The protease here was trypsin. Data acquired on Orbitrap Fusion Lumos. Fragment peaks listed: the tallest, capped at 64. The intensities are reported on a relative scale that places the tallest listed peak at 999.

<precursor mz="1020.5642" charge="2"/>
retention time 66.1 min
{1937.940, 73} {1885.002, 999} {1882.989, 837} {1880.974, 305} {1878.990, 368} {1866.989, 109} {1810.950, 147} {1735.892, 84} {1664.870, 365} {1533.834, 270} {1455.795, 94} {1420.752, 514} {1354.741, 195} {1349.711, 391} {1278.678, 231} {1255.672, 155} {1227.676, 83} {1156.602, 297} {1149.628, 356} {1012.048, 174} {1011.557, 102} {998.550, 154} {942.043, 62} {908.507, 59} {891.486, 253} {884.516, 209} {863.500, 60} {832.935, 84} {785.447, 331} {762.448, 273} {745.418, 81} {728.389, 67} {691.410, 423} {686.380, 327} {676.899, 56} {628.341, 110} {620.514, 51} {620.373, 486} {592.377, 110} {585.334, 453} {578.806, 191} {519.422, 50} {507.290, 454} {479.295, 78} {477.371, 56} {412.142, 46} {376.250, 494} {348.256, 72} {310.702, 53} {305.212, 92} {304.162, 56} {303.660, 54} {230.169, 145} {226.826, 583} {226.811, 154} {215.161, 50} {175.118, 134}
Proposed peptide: (+304.21)-AMLAAEQHVVTPALER
Confidence: 99%
Mods: a TMTpro tag on the N-terminus; Elemental formula: C83[13C]7H151N23[15N]2O26S; Theoretical neutral mass: 2039.1158 Da; Error: -1.0 ppm; Intensity explained: 63%; Measured neutral mass: 2039.114 Da; Stretches of unproven order: Q7-H8, P12-L14
Annotation: y1 at 175.118, y2 at 304.162, whole tag at 305.212, a1 at 348.256, b1 at 376.250, a2 at 479.295, b2 at 507.290, b8 2+ at 578.806, y5 at 585.334, a3 at 592.377, b3 at 620.373, b9 2+ at 628.341, y6 at 686.380, b4 at 691.410, b5 at 762.448, y7 at 785.447, y15 2+ at 832.935, a6 at 863.500, y8 at 884.516, b6 at 891.486, prec-H2O 2+ at 1011.557, prec-NH3 2+ at 1012.048, y10 at 1149.628, b8 at 1156.602, a9 at 1227.676, b9 at 1255.672, y11 at 1278.678, y12 at 1349.711, b10 at 1354.741, y13 at 1420.752, b11 at 1455.795, y14 at 1533.834, y15 at 1664.870